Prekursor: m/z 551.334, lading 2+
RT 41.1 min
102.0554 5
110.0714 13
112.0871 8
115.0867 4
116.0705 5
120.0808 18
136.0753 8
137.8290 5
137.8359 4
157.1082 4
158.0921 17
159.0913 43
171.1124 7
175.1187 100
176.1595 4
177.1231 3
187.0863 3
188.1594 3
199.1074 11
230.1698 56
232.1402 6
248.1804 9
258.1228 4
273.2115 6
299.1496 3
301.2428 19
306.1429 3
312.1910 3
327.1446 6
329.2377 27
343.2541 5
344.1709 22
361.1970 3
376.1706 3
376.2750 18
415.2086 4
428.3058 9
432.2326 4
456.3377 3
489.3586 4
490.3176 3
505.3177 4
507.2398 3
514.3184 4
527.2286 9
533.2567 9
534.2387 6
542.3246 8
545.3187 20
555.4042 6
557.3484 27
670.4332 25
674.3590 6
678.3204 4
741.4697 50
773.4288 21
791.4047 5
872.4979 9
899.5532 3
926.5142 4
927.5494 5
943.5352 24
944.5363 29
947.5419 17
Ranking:
  (tmt)-VVELAWR - confident, 99%
PTMs: a TMT 6/10/11-plex tag on the N-terminus
Chemical formula: C49[13C]4H85N12[15N]O12
Share of listed intensity explained: 63%
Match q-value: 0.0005
From protein: asparagine synthase (glutamine-hydrolyzing) (asnB, A0ABX6NIH2)
Protein positions: 578-584
Protein's organism: Oceanidesulfovibrio marinus
Observed mass: 1100.653 Da
Stretches of unproven order: none
Peak identities:
- 102.0554: Imm-E
- 112.0871: Imm-R-NH3
- 157.1082: y1-H2O+
- 158.0921: y1-NH3+
- 159.0913: Imm-W
- 175.1187: y1+
- 230.1698: whole tag
- 258.1228: int. AW
- 301.2428: a1+
- 329.2377: b1+
- 344.1709: y2-NH3+
- 361.1970: y2+
- 415.2086: y3-NH3+
- 428.3058: b2+
- 432.2326: y3+
- 542.3246: prec-H2O++
- 545.3187: y4+
- 557.3484: b3+
- 670.4332: b4+
- 674.3590: y5+
- 741.4697: b5+
- 773.4288: y6+
- 899.5532: a6+
- 927.5494: b6+

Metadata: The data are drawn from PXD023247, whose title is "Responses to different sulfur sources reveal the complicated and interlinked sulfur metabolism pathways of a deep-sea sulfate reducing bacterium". Derived from Oceanidesulfovibrio marinus. Conditions of this sample: run type: fraction series; strain: CS1; material: cells. Digest: trypsin. The peptide ions were fragmented by HCD; the mass spectrometer was Q Exactive Plus.